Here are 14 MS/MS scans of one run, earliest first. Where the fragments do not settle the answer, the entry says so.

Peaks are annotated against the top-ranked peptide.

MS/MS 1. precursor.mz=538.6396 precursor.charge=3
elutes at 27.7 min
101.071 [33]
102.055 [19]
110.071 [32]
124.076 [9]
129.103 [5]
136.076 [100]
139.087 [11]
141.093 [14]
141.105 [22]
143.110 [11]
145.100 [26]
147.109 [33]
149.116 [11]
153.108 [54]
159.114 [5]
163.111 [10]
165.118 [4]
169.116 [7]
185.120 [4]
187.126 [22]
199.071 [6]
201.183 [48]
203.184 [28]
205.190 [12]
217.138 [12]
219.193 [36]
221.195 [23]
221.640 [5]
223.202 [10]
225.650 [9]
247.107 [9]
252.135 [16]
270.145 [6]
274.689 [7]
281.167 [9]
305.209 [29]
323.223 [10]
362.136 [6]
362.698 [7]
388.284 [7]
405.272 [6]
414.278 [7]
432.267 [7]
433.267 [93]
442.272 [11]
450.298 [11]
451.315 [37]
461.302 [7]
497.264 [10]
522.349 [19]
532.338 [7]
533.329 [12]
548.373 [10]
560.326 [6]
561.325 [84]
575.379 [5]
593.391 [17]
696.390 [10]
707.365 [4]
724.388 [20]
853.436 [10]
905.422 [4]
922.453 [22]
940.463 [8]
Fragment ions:
mz,ion
451.315,y1
522.349,y2
593.391,y3
433.267,b1
561.325,b2
724.388,b3
853.436,b4
922.453,b5
575.379,y3-18
707.365,b3-17
905.422,b5-17
405.272,a1
533.329,a2
696.390,a3
101.071,Q immonium
102.055,E immonium
136.076,Y immonium
305.209,whole tag
Peptide: [iTRAQ8plex]-QQYES[Dehydrated]VAAK[iTRAQ8plex]
Estimated confidence: probable, 85%
Could also be: nothing close
Chemical formula: C58[13C]14H116N18[15N]2O21 | Error: -4.0 ppm | Share of listed intensity explained: 45%

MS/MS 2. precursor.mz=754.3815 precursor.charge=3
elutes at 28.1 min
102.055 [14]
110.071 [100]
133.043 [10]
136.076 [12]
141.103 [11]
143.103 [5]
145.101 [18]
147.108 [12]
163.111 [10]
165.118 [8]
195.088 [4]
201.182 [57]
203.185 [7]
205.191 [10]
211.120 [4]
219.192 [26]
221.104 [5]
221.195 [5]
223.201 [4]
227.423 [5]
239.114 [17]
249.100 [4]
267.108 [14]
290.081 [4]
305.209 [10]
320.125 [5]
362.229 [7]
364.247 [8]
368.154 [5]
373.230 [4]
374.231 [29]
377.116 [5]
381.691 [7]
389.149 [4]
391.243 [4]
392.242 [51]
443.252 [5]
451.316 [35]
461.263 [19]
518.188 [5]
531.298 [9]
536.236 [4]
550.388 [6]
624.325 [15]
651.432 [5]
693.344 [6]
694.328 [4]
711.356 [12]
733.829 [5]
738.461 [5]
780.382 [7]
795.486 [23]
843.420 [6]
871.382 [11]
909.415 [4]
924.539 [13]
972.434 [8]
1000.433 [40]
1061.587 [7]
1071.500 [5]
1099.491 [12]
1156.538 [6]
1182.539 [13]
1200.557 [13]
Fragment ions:
mz,ion
451.316,y1
550.388,y2
651.432,y3
738.461,y4
795.486,y5
924.539,y6
1061.587,y7
531.298,y7(2+)
392.242,b1
461.263,b2
624.325,b3
711.356,b4
871.382,b5
1000.433,b6
1099.491,b7
1200.557,b8
733.829,b10(2+)
443.252,b2-18
693.344,b4-18
1182.539,b8-18
364.247,a1
972.434,a6
1071.500,a7
211.120,internal TH-28
221.104,internal TH-18
239.114,internal TH
249.100,internal HE-18
267.108,internal HE
290.081,internal C[Carbamidomethyl]E
320.125,internal S[Dehydrated]YS
368.154,internal THE
389.149,internal C[Carbamidomethyl]EV
102.055,E immonium
110.071,H immonium
133.043,C(cam) immonium
136.076,Y immonium
305.209,whole tag
Peptide: [iTRAQ8plex]-SS[Dehydrated]YSC[Carbamidomethyl]EVTHEGSTVK[iTRAQ8plex]
Estimated confidence: uncertain, 45%
Could also be: [iTRAQ8plex]-S[Dehydrated]SYSC[Carbamidomethyl]EVTHEGSTVK[iTRAQ8plex] - uncertain, 45%

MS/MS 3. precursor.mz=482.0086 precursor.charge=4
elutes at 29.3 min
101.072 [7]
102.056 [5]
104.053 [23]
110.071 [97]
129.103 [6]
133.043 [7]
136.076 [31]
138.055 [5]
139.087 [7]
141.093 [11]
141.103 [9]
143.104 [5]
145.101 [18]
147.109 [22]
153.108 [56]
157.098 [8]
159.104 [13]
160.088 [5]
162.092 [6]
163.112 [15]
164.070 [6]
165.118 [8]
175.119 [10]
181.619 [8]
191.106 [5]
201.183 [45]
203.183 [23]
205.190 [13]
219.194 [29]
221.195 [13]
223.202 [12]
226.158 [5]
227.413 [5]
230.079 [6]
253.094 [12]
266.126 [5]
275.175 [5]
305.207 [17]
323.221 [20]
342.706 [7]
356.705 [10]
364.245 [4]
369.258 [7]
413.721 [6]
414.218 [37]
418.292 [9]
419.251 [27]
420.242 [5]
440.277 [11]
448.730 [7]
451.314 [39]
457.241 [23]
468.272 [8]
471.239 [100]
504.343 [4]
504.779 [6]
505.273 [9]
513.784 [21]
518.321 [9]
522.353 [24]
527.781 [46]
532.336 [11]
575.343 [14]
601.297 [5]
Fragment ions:
mz,ion
451.314,y1
522.353,y2
419.251,b1
518.321,b2
575.343,b3
356.705,b4(2+)
414.218,b5(2+)
471.239,b6(2+)
527.781,b7(2+)
601.297,b8(2+)
504.343,y2-18
129.103,internal VG-28
157.098,internal VG
253.094,internal HN[Deamidated]
104.053,M immonium
110.071,H immonium
Peptide: [iTRAQ8plex]-NVGHN[Deamidated]NLM[Oxidation]AMAK[iTRAQ8plex]
Estimated confidence: uncertain, 55%
Could also be: [iTRAQ8plex]-NVGHN[Deamidated]NLMAM[Oxidation]AK[iTRAQ8plex] - outside chance, 25%; [iTRAQ8plex]-NVGHNN[Deamidated]LM[Oxidation]AMAK[iTRAQ8plex] - outside chance, 15%

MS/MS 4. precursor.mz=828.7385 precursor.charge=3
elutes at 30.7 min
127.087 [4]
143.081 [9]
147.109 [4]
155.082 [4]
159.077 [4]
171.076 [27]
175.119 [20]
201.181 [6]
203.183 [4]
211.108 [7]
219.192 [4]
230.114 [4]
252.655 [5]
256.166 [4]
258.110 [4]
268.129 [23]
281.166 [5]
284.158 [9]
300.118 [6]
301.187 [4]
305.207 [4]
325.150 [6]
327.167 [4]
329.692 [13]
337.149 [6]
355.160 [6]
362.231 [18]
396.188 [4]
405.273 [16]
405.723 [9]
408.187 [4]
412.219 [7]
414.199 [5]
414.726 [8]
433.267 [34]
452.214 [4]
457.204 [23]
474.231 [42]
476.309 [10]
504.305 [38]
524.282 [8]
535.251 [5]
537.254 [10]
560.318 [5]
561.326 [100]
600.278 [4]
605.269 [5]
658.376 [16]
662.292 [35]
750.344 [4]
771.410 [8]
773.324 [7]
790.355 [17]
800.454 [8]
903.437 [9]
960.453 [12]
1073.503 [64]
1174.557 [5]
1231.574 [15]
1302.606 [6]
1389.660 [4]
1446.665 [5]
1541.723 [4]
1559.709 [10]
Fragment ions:
mz,ion
175.119,y1
474.231,y4
605.269,y5
662.292,y6
790.355,y7
903.437,y8
452.214,y8(2+)
960.453,y9
1073.503,y10
537.254,y10(2+)
1174.557,y11
1231.574,y12
1302.606,y13
1389.660,y14
1446.665,y15
1559.709,y16
362.231,b1
433.267,b2
504.305,b3
561.326,b4
658.376,b5
457.204,y4-17
773.324,y7-17
1541.723,y16-18
405.273,a2
476.309,a3
127.087,internal GP-28
143.081,internal AA
155.082,internal GP
159.077,internal SA
171.076,internal P[Oxidation]G
211.108,internal PP[Oxidation]
230.114,internal AGT
258.110,internal P[Oxidation]GS
268.129,internal GPP[Oxidation]
284.158,internal P[Oxidation]GL
300.118,internal P[Oxidation]GE
325.150,internal GPP[Oxidation]G
355.160,internal PP[Oxidation]GS
412.219,internal P[Oxidation]GLQ
535.251,internal PP[Oxidation]GPP[Oxidation]G
600.278,internal P[Oxidation]GLQGM
Peptide: [iTRAQ8plex]-GAAGPP[Oxidation]GPP[Oxidation]GSAGTP[Oxidation]GLQGMP[Oxidation]GER
Estimated confidence: favoured, 70%
Could also be: nothing close

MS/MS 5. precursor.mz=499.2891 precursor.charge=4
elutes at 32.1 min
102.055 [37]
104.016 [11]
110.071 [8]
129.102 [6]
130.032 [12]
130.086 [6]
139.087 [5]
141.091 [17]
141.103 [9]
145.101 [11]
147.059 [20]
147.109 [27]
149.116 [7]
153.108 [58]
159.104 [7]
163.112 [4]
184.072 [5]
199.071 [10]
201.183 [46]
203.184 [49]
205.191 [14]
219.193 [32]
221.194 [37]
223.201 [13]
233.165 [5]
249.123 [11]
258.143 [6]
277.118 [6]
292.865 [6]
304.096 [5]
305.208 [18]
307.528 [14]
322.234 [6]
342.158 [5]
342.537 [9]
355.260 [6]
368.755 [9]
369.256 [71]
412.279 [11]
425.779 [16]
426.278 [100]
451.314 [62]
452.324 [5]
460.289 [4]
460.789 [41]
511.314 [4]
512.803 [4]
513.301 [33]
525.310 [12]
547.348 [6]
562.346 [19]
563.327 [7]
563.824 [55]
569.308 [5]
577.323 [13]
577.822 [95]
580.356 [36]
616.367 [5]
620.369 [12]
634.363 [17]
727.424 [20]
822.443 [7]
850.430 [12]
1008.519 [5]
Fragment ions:
mz,ion
451.314,y1
580.356,y2
727.424,y3
369.256,b1(2+)
426.278,b2(2+)
513.301,b3(2+)
577.822,b4(2+)
634.363,b5(2+)
562.346,y2-18
563.327,y2-17
569.308,b4-17(2+)
102.055,E immonium
305.208,whole tag
Peptide: [iTRAQ8plex]-K[iTRAQ8plex]NC[Propionamide]ELFEK[iTRAQ8plex]
Estimated confidence: probable, 90%
Could also be: nothing close
Chemical formula: C68[13C]21H148N21[15N]3O24S | Error: -8.1 ppm | Share of listed intensity explained: 42%

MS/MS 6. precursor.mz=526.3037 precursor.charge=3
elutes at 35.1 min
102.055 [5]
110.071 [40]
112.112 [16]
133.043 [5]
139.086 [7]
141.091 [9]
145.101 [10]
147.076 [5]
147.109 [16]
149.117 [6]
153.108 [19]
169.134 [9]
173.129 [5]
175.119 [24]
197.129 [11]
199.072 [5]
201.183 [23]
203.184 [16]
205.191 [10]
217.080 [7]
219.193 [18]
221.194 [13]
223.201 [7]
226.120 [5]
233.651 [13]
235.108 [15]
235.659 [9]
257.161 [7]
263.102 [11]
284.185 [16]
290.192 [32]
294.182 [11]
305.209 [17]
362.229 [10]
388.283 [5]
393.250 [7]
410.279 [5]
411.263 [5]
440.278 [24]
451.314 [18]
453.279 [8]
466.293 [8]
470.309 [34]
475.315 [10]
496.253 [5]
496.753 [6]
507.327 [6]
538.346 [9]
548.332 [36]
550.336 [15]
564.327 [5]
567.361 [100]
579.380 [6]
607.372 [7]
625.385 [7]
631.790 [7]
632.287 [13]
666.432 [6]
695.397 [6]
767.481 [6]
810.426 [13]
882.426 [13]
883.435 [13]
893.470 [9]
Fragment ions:
mz,ion
175.119,y1
470.309,y4
235.659,y4(2+)
567.361,y5
284.185,y5(2+)
666.432,y6
767.481,y7
548.332,b2
695.397,b3
810.426,b4
257.161,y2-17
453.279,y4-17
550.336,y5-17
893.470,b5-18
294.182,internal VPP
393.250,internal VPPV
Peptide: K[iTRAQ8plex]DFDTVPPVVR
Estimated confidence: probable, 95%
Could also be: nothing close
Chemical formula: C65[13C]7H117N18[15N]O20 | Error: -2.2 ppm | Share of listed intensity explained: 36%

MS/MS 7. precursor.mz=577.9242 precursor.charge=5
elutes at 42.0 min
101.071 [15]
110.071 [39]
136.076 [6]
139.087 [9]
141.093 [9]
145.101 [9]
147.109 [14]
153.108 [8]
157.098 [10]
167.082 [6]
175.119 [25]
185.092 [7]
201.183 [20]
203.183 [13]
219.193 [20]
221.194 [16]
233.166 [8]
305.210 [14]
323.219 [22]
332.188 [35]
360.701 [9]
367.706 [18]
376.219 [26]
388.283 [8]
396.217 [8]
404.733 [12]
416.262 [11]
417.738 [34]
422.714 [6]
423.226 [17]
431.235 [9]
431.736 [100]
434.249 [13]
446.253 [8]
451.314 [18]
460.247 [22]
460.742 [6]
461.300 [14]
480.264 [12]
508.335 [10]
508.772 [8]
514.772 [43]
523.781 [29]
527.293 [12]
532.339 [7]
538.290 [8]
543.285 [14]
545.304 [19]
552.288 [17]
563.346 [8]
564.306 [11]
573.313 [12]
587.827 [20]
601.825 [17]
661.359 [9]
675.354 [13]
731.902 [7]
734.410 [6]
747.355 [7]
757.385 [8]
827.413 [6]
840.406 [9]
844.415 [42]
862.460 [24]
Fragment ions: no ion series assigned
Peptide: unknown

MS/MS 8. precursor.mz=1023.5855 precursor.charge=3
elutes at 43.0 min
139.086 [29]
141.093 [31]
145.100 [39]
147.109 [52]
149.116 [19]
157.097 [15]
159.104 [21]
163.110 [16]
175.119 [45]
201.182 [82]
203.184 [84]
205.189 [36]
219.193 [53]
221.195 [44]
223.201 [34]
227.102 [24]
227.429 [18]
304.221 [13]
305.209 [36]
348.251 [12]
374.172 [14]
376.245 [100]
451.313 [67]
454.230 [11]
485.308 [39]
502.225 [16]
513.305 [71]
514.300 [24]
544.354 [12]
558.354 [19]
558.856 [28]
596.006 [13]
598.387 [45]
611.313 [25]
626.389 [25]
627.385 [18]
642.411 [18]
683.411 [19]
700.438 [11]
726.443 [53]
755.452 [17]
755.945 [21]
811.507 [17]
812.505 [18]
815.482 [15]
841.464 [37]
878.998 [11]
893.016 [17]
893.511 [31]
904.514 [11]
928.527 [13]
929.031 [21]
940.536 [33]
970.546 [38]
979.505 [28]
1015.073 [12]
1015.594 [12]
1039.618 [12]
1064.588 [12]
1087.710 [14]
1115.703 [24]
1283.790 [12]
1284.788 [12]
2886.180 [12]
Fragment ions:
mz,ion
451.313,y1
598.387,y2
726.443,y4
841.464,y5
940.536,y6
1039.618,y7
376.245,b1
513.305,b2
626.389,b3
683.411,b4
1115.703,b5
558.354,b5(2+)
1283.790,b7
642.411,b7(2+)
755.452,b9(2+)
893.016,b11(2+)
928.527,b12(2+)
970.546,b13-17(2+)
348.251,a1
485.308,a2
1087.710,a5
374.172,internal PEF
502.225,internal PEFQ
305.209,whole tag
558.856,b5(2+) 13C
893.511,b11(2+) 13C
929.031,b12(2+) 13C
1284.788,b7 13C
Peptide: [iTRAQ8plex]-AHLGK[iTRAQ8plex]PAPEFQATAVVDGAFK[iTRAQ8plex] isolated at M+2
Estimated confidence: favoured, 75%
Could also be: [iTRAQ8plex]-AHLGK[iTRAQ8plex]PAPEFQ[Deamidated]ATAVVDGAFK[iTRAQ8plex] isolated at M+1 - outside chance, 20%

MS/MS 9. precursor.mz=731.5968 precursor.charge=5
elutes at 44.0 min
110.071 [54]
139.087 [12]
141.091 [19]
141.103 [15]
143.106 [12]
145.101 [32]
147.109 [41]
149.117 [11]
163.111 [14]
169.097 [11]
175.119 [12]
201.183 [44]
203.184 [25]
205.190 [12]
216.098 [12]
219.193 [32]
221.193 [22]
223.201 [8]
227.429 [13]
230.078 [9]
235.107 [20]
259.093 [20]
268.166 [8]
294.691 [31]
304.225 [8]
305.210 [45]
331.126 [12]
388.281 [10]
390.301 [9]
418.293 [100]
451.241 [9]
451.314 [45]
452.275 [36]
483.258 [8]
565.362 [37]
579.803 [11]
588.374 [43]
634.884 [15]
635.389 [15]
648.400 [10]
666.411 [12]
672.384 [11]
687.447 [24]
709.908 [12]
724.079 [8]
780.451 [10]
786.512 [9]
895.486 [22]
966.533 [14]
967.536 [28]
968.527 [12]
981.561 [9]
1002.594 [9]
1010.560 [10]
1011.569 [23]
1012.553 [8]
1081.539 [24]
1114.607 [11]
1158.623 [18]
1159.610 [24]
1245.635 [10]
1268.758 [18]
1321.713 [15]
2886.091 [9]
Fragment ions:
mz,ion
451.314,y1
588.374,y2
294.691,y2(2+)
687.447,y3
786.512,y4
1268.758,y9
634.884,y9(2+)
418.293,b1
565.362,b2
666.411,b3
780.451,b4
895.486,b5
1081.539,b7
648.400,b3-18
390.301,a1
268.166,internal PAV
331.126,internal TND
483.258,internal PAVSQ
110.071,H immonium
305.210,whole tag
635.389,y9(2+) 13C
Peptide: [iTRAQ8plex]-IFTNDADFSGITN[Deamidated]DHK[iTRAQ8plex]PAVSQVVHK[iTRAQ8plex]
Estimated confidence: favoured, 65%
Could also be: [iTRAQ8plex]-IFTNDADFSGITNDHK[iTRAQ8plex]PAVSQVVHK[iTRAQ8plex] isolated at M+1 - outside chance, 20%

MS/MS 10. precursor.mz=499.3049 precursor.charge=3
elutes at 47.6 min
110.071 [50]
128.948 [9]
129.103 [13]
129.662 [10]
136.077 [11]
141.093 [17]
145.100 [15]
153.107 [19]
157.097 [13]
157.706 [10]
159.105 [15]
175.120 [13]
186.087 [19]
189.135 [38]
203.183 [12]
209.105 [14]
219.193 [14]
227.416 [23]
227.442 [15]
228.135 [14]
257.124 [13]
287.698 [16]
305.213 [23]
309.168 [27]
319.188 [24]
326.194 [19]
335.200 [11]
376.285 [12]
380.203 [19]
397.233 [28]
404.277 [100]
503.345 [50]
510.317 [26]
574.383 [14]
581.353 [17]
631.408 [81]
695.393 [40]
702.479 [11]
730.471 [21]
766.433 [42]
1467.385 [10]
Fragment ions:
mz,ion
189.135,y1
326.194,y2
397.233,y3
510.317,y4
581.353,y5
695.393,y6
766.433,y7
404.277,b1
503.345,b2
574.383,b3
631.408,b4
730.471,b5
309.168,y2-17
380.203,y3-17
376.285,a1
702.479,a5
129.103,internal GV-28
157.097,internal GV
186.087,internal AN
209.105,internal AH
228.135,internal VAG
257.124,internal ANA
110.071,H immonium
305.213,whole tag
Peptide: [iTRAQ8plex]-VVAGVANALAHR[Methyl]
Estimated confidence: probable, 90%
Could also be: nothing close
Chemical formula: C59[13C]7H114N21[15N]O17 | Error: -0.6 ppm | Share of listed intensity explained: 74%

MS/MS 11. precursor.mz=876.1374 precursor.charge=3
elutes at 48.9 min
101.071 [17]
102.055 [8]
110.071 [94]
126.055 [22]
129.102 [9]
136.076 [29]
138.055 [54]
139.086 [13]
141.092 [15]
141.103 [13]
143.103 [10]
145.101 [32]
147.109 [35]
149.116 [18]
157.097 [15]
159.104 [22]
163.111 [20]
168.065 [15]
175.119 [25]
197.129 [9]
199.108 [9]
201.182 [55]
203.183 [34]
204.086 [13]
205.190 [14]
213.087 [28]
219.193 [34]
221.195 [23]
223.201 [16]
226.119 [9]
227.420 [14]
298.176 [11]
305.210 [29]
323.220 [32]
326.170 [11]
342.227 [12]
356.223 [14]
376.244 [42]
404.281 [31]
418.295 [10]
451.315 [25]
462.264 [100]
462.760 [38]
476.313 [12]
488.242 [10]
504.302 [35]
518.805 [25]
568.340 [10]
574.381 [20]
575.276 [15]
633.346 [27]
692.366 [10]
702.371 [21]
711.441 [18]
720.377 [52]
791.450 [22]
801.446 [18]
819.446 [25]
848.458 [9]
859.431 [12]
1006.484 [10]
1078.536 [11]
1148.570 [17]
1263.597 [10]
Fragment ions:
mz,ion
175.119,y1
488.242,y4
575.276,y5
1006.484,y9
1148.570,y11
1263.597,y12
404.281,b1
574.381,b3
711.441,b4
356.223,b4(2+)
462.264,b6(2+)
518.805,b7(2+)
568.340,b8(2+)
801.446,b13-18(2+)
298.176,internal ISP
326.170,internal PDI
102.055,E immonium
110.071,H immonium
305.210,whole tag
Peptide: [iTRAQ8plex]-VLGHPDIVINN[Deamidated]AAGNFISPSER isolated at M+1
Estimated confidence: favoured, 75%
Could also be: [iTRAQ8plex]-VLGHPDIVINNAAGNFISPSER isolated at M+2 - outside chance, 10%

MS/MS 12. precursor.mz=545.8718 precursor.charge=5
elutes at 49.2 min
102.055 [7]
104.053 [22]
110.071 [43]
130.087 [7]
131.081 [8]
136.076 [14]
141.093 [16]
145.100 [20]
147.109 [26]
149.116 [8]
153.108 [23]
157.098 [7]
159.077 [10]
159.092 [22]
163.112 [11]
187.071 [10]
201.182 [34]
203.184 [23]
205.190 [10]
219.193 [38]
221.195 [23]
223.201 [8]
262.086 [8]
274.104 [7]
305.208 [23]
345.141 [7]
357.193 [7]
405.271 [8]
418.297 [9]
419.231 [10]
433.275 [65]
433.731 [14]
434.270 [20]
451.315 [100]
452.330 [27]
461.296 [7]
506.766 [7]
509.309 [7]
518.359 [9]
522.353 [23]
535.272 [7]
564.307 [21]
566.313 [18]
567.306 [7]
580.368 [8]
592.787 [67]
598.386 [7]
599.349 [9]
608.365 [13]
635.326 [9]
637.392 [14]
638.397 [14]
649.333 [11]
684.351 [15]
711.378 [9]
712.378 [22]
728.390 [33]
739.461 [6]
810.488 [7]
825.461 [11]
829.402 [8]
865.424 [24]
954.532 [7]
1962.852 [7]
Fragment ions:
mz,ion
451.315,y1
522.353,y2
637.392,y3
599.349,b2
728.390,b3
506.766,b5(2+)
535.272,b6(2+)
592.787,b7(2+)
649.333,b8(2+)
829.402,b12(2+)
274.104,internal SAD
345.141,internal SADA
102.055,E immonium
104.053,M immonium
110.071,H immonium
Peptide: [iTRAQ8plex]-FFEHFGDLSSADAVM[Oxidation]NN[Deamidated]AK[iTRAQ8plex]
Estimated confidence: favoured, 75%
Could also be: [iTRAQ8plex]-FFEHFGDLSSADAVM[Oxidation]N[Deamidated]NAK[iTRAQ8plex] - outside chance, 15%

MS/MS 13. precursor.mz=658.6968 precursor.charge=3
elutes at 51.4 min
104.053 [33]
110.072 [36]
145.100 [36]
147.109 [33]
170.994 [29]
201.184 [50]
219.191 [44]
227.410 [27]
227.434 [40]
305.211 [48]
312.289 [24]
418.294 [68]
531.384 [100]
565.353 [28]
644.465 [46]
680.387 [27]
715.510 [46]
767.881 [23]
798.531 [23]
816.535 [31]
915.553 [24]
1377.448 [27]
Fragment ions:
mz,ion
565.353,y3
680.387,y4
418.294,b1
531.384,b2
644.465,b3
715.510,b4
816.535,b5
798.531,b5-18
104.053,M immonium
305.211,whole tag
Peptide: [iTRAQ8plex]-LLLATM[Oxidation]EAMN[Deamidated]GGK[iTRAQ8plex]
Estimated confidence: probable, 90%
Could also be: nothing close
Chemical formula: C71[13C]14H148N20[15N]2O26S2 | Error: -5.1 ppm | Share of listed intensity explained: 53%

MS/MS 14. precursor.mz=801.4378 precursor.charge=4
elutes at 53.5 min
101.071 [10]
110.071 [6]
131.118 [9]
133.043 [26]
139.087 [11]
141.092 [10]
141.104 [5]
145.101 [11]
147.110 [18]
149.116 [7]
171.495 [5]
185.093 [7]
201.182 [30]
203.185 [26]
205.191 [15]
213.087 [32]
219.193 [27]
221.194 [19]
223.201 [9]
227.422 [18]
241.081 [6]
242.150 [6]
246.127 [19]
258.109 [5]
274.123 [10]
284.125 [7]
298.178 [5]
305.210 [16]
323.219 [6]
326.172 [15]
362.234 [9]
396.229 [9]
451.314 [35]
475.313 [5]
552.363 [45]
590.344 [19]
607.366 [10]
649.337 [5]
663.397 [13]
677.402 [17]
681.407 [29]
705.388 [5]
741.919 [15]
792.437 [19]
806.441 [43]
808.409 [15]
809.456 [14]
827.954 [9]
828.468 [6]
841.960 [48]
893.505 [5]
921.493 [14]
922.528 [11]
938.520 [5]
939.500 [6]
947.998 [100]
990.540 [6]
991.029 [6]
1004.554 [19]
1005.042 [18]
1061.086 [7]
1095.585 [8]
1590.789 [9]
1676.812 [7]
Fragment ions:
mz,ion
451.314,y1
552.363,y2
681.407,y3
809.456,y4
922.528,y5
362.234,b1
475.313,b2
590.344,b3
808.409,b4
921.493,b5
677.402,b6(2+)
741.919,b7(2+)
806.441,b8(2+)
841.960,b9(2+)
947.998,b11(2+)
1004.554,b12(2+)
1061.086,b13(2+)
663.397,y3-18
792.437,y4-17
396.229,y4-18(2+)
939.500,b11-17(2+)
893.505,a5
185.093,internal PD-28
213.087,internal PD
242.150,internal LQ
258.109,internal QE
284.125,internal APD
326.172,internal PDI
101.071,Q immonium
133.043,C(cam) immonium
305.210,whole tag
Peptide: [iTRAQ8plex]-GLDW[Dioxidation]IK[iTRAQ8plex]EEAPDILC[Carbamidomethyl]LQETK[iTRAQ8plex]
Estimated confidence: probable, 90%
Could also be: nothing close
Chemical formula: C121[13C]21H232N33[15N]3O44S | Error: -4.3 ppm | Share of listed intensity explained: 63%

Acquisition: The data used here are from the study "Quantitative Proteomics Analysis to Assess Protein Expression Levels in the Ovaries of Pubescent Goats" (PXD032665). Source organism: Capra hircus. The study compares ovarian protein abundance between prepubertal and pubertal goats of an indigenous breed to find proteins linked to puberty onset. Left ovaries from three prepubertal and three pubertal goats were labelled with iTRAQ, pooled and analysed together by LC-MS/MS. Sample conditions: strain: Anhui white goat; material: ovary; itraq mix: prepubertal and pubertal ovaries. The digestion used trypsin. What were the spectra measured on? Q Exactive HF.